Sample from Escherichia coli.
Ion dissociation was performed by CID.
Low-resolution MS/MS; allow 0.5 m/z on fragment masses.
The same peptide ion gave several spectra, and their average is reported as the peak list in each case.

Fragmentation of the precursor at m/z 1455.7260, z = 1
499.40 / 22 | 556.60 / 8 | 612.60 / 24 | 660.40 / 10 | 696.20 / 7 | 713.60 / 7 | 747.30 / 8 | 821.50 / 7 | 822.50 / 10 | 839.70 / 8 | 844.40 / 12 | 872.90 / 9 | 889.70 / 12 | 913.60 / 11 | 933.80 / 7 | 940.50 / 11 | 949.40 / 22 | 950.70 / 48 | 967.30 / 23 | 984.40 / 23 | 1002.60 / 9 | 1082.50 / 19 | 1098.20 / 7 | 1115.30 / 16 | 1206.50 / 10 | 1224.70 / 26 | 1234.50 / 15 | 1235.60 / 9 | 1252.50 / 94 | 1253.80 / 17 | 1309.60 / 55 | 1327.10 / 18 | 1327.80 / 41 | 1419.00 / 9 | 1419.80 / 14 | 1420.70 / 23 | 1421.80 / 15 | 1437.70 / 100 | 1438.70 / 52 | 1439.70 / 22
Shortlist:
  MLEDQNLISAHGK, secure, 99%
Modifications: none
Explained intensity: 46%
Backbone bonds with an ion: 6 of 12
From protein: DNA-binding transcriptional dual regulator CRP (crp, P0ACJ8)
Residues: 190-202
Annotated peaks:
  499.40 y5+
  844.40 b7+
  949.40 y9-H2O+
  967.30 y9+
  1082.50 y10+
  1224.70 a11+
  1234.50 b11-H2O+
  1235.60 b11-H2O+ isotope
  1252.50 b11+
  1309.60 b12+
  1437.70 parent-H2O+